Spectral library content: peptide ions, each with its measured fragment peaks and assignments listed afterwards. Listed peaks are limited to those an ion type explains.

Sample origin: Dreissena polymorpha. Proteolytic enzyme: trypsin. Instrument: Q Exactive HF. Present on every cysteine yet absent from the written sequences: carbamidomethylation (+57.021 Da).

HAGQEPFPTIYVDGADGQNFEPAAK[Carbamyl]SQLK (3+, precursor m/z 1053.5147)
(227.102 6%) [int. EP] (240.136 6%) [int. PAA] (260.196 16%) [y2] (359.117 7%) [int. DGAD] (394.186 6%) [b4] (474.217 6%) [b9-H2O++] (475.290 42%) [y4] (523.226 45%) [b5] (530.765 8%) [b10-H2O++] (646.384 6%) [y5]
(717.425 21%) [y6] (739.358 9%) [a7] (749.324 5%) [b7-H2O] (767.348 77%) [b7] (868.478 19%) [y8-NH3] (885.518 100%) [y8] (947.434 18%) [b9-H2O] (965.455 28%) [b9] (996.556 8%) [y9-H2O] (1014.552 22%) [y9]
(1060.529 16%) [b10-H2O] (1078.535 64%) [b10] (1213.596 9%) [a11] (1241.606 33%) [b11] (1275.659 18%) [y11] (1340.661 28%) [b12] (1455.701 31%) [b13] (1583.751 10%) [b15] (1698.791 7%) [b16]
Probability correct: 90%